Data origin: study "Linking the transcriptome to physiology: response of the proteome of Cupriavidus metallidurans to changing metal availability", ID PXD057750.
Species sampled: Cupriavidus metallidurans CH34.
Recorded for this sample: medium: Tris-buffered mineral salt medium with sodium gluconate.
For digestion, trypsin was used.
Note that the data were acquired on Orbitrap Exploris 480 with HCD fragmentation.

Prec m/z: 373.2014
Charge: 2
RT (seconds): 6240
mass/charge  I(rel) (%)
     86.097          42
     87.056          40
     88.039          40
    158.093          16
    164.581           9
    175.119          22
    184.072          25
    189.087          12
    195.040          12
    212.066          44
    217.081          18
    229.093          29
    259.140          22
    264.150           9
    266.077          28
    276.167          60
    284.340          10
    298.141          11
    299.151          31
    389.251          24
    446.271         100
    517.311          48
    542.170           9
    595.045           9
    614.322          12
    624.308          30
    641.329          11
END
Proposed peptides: {"NNAGITR": 0.99}
Formula: C29H52N12O11; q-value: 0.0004; Observed mass: 744.388 Da; Specificity: one end was not made by the enzyme; Order taken from the database: none
Peaks accounted for:
imm L/I: 86.097
a1: 87.056
y1-NH3: 158.093
y1: 175.119
b2-NH3: 212.066
b2: 229.093
y2-NH3: 259.140
y2: 276.167
y3: 389.251
y4: 446.271
y5: 517.311
y6-NH3: 614.322